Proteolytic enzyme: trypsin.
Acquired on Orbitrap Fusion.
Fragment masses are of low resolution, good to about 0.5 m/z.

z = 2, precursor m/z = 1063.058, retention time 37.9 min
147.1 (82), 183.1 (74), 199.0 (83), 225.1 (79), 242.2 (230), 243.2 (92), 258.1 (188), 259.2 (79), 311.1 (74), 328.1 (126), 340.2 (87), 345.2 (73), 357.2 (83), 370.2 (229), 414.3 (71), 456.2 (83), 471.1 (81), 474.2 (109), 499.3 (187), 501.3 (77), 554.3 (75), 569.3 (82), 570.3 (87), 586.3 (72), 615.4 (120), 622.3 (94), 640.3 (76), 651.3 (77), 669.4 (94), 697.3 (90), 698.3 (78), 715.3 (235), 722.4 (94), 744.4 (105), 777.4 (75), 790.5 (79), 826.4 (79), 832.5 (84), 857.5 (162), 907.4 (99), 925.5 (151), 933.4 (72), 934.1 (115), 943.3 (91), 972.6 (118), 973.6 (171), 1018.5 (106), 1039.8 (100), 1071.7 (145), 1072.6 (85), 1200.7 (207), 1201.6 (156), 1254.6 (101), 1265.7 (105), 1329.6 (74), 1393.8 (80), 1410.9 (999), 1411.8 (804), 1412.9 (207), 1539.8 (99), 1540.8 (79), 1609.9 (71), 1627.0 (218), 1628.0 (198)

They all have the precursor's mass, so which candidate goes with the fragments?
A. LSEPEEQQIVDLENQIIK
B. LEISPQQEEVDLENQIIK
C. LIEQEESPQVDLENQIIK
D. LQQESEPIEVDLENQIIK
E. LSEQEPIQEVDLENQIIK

D - LQQESEPIEVDLENQIIK. b and y ions with a match: 7 for A, 11 for B, 7 for C, 17 for D and 9 for E.

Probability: 99%
Peak labels:
147.1	y1
501.3	y4
615.4	y5
744.4	y6
857.5	y7
972.6	y8
1071.7	y9
1200.7	y10
1410.9	y12
1539.8	y13
1627.0	y14
242.2	b2
370.2	b3
499.3	b4
586.3	b5
715.3	b6
925.5	b8
1393.8	y12-NH3
1609.9	y14-NH3
225.1	b2-NH3
569.3	b5-NH3
697.3	b6-H2O
907.4	b8-H2O
1072.6	y9 13C
1201.6	y10 13C
1411.8	y12 13C
1540.8	y13 13C
1628.0	y14 13C